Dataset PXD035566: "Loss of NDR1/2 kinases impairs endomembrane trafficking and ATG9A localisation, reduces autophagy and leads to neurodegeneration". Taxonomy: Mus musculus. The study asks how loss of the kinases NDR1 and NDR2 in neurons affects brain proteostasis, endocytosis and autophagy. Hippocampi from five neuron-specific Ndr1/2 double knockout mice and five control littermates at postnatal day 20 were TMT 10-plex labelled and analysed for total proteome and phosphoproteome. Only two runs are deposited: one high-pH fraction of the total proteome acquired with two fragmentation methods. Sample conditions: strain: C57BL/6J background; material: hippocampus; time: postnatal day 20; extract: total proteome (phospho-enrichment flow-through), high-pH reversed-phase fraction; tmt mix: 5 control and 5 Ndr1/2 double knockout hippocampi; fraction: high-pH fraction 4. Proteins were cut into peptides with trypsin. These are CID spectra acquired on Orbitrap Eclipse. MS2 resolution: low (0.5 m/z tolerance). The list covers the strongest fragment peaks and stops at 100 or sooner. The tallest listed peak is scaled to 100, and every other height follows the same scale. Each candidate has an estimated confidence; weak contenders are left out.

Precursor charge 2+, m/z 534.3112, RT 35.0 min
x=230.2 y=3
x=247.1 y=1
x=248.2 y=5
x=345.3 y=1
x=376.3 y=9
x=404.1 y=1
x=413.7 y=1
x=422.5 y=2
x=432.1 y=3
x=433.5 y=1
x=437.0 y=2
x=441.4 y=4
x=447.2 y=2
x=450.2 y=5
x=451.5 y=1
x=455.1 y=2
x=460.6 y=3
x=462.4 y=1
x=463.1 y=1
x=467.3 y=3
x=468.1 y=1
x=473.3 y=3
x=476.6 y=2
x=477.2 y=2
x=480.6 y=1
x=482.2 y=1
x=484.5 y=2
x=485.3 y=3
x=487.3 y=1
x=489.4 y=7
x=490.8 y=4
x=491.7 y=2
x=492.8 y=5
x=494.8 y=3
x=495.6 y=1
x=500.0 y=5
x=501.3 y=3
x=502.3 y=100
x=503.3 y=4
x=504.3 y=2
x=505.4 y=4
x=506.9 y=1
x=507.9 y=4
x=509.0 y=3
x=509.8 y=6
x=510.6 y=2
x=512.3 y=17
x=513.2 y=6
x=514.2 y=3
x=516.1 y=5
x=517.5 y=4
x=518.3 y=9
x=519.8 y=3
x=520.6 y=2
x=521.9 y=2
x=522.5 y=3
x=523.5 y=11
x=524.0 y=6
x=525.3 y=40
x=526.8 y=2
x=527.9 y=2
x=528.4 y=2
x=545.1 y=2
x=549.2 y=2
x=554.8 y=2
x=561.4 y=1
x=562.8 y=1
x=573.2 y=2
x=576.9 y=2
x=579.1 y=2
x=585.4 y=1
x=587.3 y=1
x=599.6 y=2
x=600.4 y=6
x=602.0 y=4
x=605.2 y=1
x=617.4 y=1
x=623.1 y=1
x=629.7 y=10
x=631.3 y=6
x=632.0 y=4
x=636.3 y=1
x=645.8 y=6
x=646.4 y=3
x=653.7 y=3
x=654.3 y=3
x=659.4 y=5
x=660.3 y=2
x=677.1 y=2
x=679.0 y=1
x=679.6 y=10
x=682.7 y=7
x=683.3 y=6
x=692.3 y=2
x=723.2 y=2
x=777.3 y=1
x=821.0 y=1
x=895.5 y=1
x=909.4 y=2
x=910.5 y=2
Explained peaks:
ion	m/z
prec-H2O(2+)	525.3
Candidate peptides: {"[TMT6plex]-GAEVHAVR": "55%"}
Measured neutral mass: 1066.608 Da